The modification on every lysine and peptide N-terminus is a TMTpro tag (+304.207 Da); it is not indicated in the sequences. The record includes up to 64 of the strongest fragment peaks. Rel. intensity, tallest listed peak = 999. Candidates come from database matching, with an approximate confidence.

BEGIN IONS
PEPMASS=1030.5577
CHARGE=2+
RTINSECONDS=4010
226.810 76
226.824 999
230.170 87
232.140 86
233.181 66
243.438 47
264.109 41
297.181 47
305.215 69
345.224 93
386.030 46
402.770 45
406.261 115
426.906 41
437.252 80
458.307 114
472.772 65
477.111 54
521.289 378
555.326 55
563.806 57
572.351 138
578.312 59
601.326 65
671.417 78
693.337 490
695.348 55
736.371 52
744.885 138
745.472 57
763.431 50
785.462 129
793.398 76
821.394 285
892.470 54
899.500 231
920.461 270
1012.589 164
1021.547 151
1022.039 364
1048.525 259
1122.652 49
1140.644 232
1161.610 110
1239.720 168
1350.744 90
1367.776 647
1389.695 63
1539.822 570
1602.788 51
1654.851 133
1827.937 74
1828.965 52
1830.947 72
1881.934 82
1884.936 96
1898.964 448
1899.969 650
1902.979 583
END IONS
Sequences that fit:
#1 TDGDQVQINNVNILGR - firm, 99%
Mods: only the fixed ones
Mass error: +1.2 ppm
Measured neutral mass: 2059.101 Da
Order not fixed by the main ion series: G15-R16
Peak identities: 232.140 = y2 | 345.224 = y3 | 458.307 = y4 | 572.351 = y5 | 671.417 = y6 | 785.462 = y7 | 899.500 = y8 | 1012.589 = y9 | 1140.644 = y10 | 1239.720 = y11 | 1367.776 = y12 | 1539.822 = y14 | 1654.851 = y15 | 406.261 = b1 | 521.289 = b2 | 578.312 = b3 | 693.337 = b4 | 821.394 = b5 | 920.461 = b6 | 1048.525 = b7 | 1161.610 = b8 | 1389.695 = b10 | 1602.788 = b12 | 1828.965 = b14 | 555.326 = y5-17 | 1350.744 = y12-17 | 793.398 = a5 | 892.470 = a6 | 1021.547 = precursor-18^2 | 1022.039 = precursor-17^2 | 305.215 = intact tag

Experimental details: The protein sample was treated with trypsin for digestion. The mass spectrometer used for acquisition was Orbitrap Fusion Lumos.